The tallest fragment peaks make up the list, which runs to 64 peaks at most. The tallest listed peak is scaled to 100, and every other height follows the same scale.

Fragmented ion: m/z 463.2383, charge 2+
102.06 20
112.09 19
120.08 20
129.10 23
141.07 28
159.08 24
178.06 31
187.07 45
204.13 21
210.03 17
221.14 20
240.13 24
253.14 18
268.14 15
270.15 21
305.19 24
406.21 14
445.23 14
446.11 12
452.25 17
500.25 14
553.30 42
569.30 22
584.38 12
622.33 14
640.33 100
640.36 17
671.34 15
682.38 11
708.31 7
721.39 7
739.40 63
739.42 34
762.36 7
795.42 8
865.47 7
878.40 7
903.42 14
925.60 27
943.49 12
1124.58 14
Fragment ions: 204.13 (y2) | 305.19 (y3) | 452.25 (y4) | 553.30 (y5) | 640.33 (y6) | 739.40 (y7) | 187.07 (b2) | 268.14 (y5-H2O 2+) | 622.33 (y6-H2O) | 721.39 (y7-H2O) | 159.08 (a2) | 102.06 (imm E) | 120.08 (imm F)
Top candidate: GEVSTFTGK
Est. probability: 0.99
Formula: C40H64N10O15 | Bond coverage: 6 of 8 | From protein: Malectin (Mlec, Q6ZQI3) | Protein positions: 181-189 | Organism: Mus musculus | Residues the ladder does not order: G1-E2, G8-K9

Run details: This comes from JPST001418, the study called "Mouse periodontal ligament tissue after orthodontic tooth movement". Sample origin: Mus musculus. The study profiles the extracellular matrix proteome of mouse molar periodontal ligament and how it changes under mechanical loading. Orthodontic tooth movement was induced with a coil spring for 14 days, the contralateral molar served as control, and the mesial (compression) and distal (tension) sides of the ligament were laser-microdissected and analysed separately. Sample details: strain: C57BL/6J; material: periodontal ligament, distal side (tension); treatment: orthodontic tooth movement (Ni-Ti coil spring, 25 gf); time: 14 days. Cleaved with trypsin. The peptides were measured on TripleTOF 5600.